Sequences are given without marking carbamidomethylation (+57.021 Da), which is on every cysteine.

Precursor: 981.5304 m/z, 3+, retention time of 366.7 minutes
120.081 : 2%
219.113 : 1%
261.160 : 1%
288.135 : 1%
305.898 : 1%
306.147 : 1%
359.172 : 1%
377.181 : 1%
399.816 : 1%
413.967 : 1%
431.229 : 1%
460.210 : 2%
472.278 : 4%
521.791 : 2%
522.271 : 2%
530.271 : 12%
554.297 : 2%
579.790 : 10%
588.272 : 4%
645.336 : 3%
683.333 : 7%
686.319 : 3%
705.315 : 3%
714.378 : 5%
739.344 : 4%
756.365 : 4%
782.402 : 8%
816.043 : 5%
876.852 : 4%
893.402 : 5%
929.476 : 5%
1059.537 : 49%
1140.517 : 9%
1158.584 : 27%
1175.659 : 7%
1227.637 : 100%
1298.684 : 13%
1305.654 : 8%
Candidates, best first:
  FASAPGTAVQEVFLLLAPAPTFNQPVEK - 0.90
Modified residues: none
Chemical formula: C138H212N32O39
Share of listed intensity explained: 72%
Bond coverage: 11 of 27
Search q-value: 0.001
Protein's organism: Toxoplasma gondii
Precursor neutral mass: 2941.569 Da
Residues whose order the peaks leave open: F1-A2, P5-V12, P18-A19, P20-T21, N23-Q24, P25-K28
What each peak is: {"1227.637": "y11", "1059.537": "y9", "1158.584": "b12", "1298.684": "y12", "530.271": "y9++", "1305.654": "b13", "714.378": "y6", "472.278": "y4", "120.081": "immonium F", "554.297": "PGTAVQ internal", "306.147": "b3", "288.135": "b3-H2O", "359.172": "b4-H2O", "431.229": "y7++", "219.113": "b2", "261.160": "FL internal", "377.181": "b4"}

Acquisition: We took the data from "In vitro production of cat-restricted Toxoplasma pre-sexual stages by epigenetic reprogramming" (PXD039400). Species in the dataset: Homo sapiens and Toxoplasma gondii RH. The study tests whether the transcription factors AP2XII-1 and AP2XI-2 repress merozoite genes in Toxoplasma tachyzoites. Human fibroblasts were infected with an RH strain in which both factors carry auxin-inducible degrons. The cells were treated with indole-3-acetic acid for 24, 32 or 48 h or mock-treated, and whole-proteome changes were measured in three biological replicates per condition. Sample details: strain: RH AP2XII-1 mAID / AP2XI-2 mAID; material: infected human foreskin fibroblast cells; genotype: AP2XII-1 and AP2XI-2 conditional double knockdown (auxin-inducible degron); treatment: indole-3-acetic acid (AP2 depletion); time: 48 h; medium: DMEM with 10% fetal bovine serum. Peptides were produced with trypsin as the protease. Mass spectrometer: Q Exactive HF.